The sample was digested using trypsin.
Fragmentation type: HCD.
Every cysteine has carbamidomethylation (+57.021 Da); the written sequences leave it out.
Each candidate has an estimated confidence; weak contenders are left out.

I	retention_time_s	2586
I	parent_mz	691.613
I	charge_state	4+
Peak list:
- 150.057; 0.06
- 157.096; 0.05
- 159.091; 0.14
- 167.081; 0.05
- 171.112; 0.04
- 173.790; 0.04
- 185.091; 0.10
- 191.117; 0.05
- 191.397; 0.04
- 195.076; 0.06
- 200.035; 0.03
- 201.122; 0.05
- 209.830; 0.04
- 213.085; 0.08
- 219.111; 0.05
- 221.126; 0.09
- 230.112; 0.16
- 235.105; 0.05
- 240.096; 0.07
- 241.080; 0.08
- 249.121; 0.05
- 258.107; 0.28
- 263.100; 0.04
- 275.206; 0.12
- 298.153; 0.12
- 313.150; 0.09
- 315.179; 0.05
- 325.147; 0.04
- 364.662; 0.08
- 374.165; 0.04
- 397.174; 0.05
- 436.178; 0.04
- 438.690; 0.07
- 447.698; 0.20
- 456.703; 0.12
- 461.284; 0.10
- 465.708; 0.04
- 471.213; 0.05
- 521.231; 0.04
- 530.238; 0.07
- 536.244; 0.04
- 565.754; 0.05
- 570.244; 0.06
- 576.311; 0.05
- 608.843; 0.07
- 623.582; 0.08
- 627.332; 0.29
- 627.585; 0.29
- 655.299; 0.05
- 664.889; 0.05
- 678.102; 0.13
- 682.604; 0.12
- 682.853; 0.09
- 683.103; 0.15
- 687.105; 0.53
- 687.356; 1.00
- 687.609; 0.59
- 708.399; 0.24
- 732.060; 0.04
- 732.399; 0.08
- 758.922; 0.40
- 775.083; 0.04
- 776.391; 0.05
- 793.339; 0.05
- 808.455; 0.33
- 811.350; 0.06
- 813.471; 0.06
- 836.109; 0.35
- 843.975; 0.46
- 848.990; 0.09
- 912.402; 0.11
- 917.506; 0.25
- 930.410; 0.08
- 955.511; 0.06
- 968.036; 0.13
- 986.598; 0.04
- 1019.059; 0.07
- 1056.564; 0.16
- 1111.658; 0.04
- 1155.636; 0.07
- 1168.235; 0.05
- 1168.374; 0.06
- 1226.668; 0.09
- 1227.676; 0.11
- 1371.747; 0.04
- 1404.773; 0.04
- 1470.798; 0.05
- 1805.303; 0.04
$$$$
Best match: QEPSQGTTTFAVTSILRVAAEDWKK (confidence 99%)
Elemental formula: C122H195N33O40
Theoretical neutral mass: 2762.4239 Da
Neutral mass: 2762.423 Da
Order not shown by the fragments: Q1-E2, P3-Q5, G6-T8, I15-A19, A20-E21
What each peak is: int. PS-CO 157.096; immonium W 159.091; int. PS-H2O 167.081; int. AV 171.112; int. PS 185.091; int. FA-CO 191.117; int. VT 201.122; int. FA 219.111; int. TF-CO 221.126; a2 230.112; b2-H2O 240.096; b2-NH3 241.080; int. TF 249.121; b2 258.107; y2 275.206; int. PSQ 313.150; int. WK 315.179; int. SQGT 374.165; y3 461.284; int. PSQGT 471.213; b5 570.244; y4 576.311; y23^4 627.332; y23^4 iso1 627.585; y11^2 664.889; parent-H2O^4 687.105; parent-NH3^4 687.356; parent-NH3^4 iso1 687.609; y12^2 708.399; y20^3 732.060; y20^3 iso1 732.399; y13^2 758.922; y6 776.391; y14^2 808.455; b8-H2O 811.350; y23^3 836.109; y15^2 843.975; b9-H2O 912.402; y16^2 917.506; b9 930.410; y17^2 968.036